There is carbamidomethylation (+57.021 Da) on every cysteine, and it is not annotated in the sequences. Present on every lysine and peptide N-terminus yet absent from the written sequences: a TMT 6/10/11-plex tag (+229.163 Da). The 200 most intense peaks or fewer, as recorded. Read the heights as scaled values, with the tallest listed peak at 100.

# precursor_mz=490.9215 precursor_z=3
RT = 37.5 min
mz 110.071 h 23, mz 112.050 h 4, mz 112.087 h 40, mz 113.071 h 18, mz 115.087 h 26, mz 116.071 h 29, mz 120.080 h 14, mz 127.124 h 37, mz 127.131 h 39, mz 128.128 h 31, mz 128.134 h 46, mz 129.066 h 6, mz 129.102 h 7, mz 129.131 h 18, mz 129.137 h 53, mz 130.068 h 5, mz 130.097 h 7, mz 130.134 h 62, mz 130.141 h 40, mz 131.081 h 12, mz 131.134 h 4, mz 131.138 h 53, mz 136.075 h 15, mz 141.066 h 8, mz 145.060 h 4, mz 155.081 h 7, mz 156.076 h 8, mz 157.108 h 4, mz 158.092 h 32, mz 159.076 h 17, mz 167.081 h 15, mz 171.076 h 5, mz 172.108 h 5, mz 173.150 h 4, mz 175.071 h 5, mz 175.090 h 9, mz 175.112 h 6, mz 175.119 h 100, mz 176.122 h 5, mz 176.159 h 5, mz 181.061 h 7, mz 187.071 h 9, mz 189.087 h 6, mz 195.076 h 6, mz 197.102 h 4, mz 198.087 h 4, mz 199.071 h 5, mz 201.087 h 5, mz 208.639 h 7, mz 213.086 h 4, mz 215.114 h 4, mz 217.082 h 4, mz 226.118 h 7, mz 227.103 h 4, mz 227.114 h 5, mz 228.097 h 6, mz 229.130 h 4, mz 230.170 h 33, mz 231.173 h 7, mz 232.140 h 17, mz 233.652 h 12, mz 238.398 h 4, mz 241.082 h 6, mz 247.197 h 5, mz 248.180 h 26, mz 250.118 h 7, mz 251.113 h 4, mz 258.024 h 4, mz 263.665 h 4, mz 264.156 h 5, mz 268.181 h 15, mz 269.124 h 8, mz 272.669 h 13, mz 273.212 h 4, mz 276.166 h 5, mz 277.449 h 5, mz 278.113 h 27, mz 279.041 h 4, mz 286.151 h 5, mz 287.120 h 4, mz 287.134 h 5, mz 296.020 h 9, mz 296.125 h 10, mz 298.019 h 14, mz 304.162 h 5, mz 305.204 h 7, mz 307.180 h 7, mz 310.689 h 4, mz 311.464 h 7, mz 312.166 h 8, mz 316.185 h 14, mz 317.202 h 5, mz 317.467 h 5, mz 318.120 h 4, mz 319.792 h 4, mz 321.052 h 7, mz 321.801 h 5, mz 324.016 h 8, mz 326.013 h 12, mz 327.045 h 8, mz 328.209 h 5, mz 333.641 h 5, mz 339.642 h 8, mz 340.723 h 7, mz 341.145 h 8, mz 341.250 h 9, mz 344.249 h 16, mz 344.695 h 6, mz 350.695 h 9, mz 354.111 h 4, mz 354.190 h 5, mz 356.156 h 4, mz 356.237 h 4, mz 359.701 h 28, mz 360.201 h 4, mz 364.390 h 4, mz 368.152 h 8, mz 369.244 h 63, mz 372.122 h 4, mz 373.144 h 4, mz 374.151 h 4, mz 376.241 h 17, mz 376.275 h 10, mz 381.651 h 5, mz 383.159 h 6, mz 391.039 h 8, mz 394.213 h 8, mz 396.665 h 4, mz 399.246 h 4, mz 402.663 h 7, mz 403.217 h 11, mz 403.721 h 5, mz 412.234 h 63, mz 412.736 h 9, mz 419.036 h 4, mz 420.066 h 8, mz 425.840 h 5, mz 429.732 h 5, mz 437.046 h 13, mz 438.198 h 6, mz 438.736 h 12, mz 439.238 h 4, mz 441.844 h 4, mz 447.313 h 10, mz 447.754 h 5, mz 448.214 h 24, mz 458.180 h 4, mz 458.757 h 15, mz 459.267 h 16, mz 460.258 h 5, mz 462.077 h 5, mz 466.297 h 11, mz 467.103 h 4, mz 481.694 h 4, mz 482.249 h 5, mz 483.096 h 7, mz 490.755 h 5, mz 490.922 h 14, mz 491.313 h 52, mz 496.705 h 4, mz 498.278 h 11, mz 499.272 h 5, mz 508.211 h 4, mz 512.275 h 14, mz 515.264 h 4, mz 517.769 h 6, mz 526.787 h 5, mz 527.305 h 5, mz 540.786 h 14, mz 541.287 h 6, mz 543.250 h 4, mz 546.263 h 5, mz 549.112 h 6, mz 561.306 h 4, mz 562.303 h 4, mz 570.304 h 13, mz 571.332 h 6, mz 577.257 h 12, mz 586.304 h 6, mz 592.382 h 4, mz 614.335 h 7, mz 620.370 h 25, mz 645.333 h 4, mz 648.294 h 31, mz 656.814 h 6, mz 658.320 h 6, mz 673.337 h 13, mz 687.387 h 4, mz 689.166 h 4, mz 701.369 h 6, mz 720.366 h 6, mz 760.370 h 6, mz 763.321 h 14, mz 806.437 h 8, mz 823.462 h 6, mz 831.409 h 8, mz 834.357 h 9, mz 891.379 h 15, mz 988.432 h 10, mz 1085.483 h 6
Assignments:
* 112.087 = immonium R-NH3
* 127.124 = tag reporter
* 127.131 = tag reporter
* 128.128 = tag reporter
* 128.134 = tag reporter
* 129.131 = tag reporter
* 129.137 = tag reporter
* 130.134 = tag reporter
* 130.141 = tag reporter
* 131.134 = tag reporter
* 131.138 = tag reporter
* 157.108 = y1-H2O
* 158.092 = y1-NH3
* 175.119 = y1
* 176.122 = y1 13C
* 226.118 = internal PGA
* 230.170 = whole tag
* 231.173 = whole tag 13C
* 233.652 = b2-NH3 2+
* 286.151 = y2-H2O
* 287.134 = y2-NH3
* 304.162 = y2
* 310.689 = b4-NH3 2+
* 341.145 = internal PGAD
* 412.234 = b6 2+
* 412.736 = b6 2+ 13C
* 438.198 = internal PPGAD
* 447.754 = b7 2+
* 448.214 = y4
* 466.297 = b2-NH3
* 490.922 = p 3+
* 512.275 = b8 2+
* 540.786 = b9 2+
* 541.287 = b9 2+ 13C
* 543.250 = y11 2+
* 577.257 = y5
* 620.370 = b4-NH3
* 648.294 = y6
* 763.321 = y7
* 806.437 = b6-NH3
* 823.462 = b6
* 834.357 = y8
* 891.379 = y9
* 988.432 = y10
* 1085.483 = y11
Call: RPPGADAEGSER
P(correct): 99%
Formula: C57[13C]4H100N19[15N]O22; Theoretical neutral mass: 1469.7426 Da; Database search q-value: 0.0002; Source protein: Triple functional domain protein (TRIO, O75962); Taxon: Homo sapiens; Observed mass: 1469.743 Da

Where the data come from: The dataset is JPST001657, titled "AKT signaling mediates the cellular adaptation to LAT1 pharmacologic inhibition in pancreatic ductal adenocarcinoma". Material from Homo sapiens was analysed. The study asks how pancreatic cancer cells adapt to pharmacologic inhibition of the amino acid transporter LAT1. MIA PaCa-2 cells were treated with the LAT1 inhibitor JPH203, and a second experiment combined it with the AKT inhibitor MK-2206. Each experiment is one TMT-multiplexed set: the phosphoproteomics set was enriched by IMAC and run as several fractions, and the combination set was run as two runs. Sample conditions: strain: MIA PaCa-2; material: cells. Cleaved with trypsin. Instrument | Q Exactive.